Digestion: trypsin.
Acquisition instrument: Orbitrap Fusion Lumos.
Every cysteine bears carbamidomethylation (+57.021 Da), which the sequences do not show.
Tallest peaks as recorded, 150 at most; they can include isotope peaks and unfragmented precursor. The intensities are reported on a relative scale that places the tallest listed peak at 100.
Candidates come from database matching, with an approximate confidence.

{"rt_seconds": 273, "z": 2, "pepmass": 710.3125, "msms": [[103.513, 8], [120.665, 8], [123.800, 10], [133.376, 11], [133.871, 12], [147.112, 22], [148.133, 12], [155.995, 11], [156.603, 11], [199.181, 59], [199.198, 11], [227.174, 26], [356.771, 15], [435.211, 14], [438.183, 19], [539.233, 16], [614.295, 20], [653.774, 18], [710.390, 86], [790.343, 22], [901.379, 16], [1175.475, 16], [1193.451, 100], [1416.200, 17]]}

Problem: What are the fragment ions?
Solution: y9 (1193.451); a2 (199.181); b2 (227.174); y6 (790.343); y1 (147.112); y3 (438.183); y10^2+ (653.774); y4 (539.233); y7-NH3 (901.379)

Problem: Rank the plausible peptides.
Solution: ILDCQNHTCMK 99%

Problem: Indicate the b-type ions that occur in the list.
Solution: b2.

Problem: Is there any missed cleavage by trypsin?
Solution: There are none.

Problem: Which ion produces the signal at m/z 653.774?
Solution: The ion at m/z 653.774 is y10^2+, corresponding to the last 10 residues (LDCQNHTCMK), charge 2+.